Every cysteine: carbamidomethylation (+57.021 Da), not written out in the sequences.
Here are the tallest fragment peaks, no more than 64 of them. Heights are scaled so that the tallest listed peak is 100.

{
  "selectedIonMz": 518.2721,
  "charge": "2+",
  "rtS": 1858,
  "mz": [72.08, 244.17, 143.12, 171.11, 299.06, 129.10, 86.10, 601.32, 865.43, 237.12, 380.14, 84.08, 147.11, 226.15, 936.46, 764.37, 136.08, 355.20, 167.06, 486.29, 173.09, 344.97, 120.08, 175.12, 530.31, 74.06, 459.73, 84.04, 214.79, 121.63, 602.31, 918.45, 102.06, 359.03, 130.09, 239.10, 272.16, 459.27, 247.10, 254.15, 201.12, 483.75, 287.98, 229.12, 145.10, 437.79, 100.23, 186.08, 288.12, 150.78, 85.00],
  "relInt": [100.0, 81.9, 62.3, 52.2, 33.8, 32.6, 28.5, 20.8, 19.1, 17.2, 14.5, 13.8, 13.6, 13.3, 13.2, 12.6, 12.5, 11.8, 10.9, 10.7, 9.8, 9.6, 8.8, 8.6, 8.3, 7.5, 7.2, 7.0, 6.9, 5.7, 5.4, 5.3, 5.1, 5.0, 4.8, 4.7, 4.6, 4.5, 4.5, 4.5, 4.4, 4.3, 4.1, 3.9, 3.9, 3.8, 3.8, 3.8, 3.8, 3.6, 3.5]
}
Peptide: VATYDLEPK [high, 99%]
Chemical formula: C47H74N10O16; Calculated mass: 1034.5284 Da; Precursor mass error: +1.2 ppm; Protein: 2,3-bisphosphoglycerate-independent phosphoglycerate mutase (ASPBRDRAFT_125061, A0A1L9UK64); Protein positions: 370-378; Organism: Aspergillus brasiliensis; Order taken from the database: L6-E7
Ion assignments: 147.11 is y1; 244.17 is y2; 486.29 is y4; 601.32 is y5; 764.37 is y6; 865.43 is y7; 936.46 is y8; 171.11 is b2; 272.16 is b3; 129.10 is y1-H2O; 130.09 is y1-NH3; 226.15 is y2-H2O; 355.20 is y3-H2O; 918.45 is y8-H2O; 459.73 is y8-H2O^2; 254.15 is b3-H2O; 143.12 is a2; 145.10 is int AT-CO; 173.09 is int AT; 201.12 is int DL-CO; 229.12 is int DL; 380.14 is int TYD; 72.08 is Imm-V; 74.06 is Imm-T; 84.04 is Imm-E-H2O; 84.08 is Imm-K-NH3; 86.10 is Imm-L/I; 102.06 is Imm-E; 136.08 is Imm-Y

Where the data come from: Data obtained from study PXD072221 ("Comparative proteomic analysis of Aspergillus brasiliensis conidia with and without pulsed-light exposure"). This one is from Aspergillus brasiliensis CBS 101740. Conditions of this sample: strain: CBS 101740; material: conidia; treatment: pulsed light; dose: 1.24 J/cm2. Proteolytic enzyme: trypsin. Instrument used: Q Exactive HF.